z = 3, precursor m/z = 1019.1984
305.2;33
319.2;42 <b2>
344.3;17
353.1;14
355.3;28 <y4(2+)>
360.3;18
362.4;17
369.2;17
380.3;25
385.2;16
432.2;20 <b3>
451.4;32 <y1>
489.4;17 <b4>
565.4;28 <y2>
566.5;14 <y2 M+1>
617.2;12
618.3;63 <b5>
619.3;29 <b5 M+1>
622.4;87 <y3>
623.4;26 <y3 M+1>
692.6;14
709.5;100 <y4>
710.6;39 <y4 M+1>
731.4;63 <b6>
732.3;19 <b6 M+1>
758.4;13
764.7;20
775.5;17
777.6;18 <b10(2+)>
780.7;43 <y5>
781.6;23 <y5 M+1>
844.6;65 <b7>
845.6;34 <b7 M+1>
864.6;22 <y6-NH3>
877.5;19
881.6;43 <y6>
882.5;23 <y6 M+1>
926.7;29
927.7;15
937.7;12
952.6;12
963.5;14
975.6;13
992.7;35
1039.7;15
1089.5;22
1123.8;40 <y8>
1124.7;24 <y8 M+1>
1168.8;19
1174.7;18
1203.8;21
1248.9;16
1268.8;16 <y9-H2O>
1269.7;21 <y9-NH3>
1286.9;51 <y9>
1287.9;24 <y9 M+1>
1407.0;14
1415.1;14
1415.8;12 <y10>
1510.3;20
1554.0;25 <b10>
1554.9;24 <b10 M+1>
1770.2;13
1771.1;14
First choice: (ac)-M(ox)ELGELLYNK(itraq8)SEYIETASGNK(itraq8), 99%
Modifications: acetylation on the N-terminus, oxidation on M1, an iTRAQ 8-plex tag on K10 and an iTRAQ 8-plex tag on K21; Formula: C120[13C]14H215N31[15N]2O45S; Explained intensity: 66%; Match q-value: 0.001; Order not fixed by the main ion series: M1-E2, Y8-K10, I14-E15

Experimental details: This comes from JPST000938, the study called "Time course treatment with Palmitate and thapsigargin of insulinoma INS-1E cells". The origin of the sample is Rattus rattus. Recorded for this sample: material: INS-1E insulinoma cells; strain: INS-1E. Digestion enzyme: trypsin. Precursors were fragmented using CID; instrument: LTQ Orbitrap Velos. Fragment masses are of low resolution, good to about 0.5 m/z.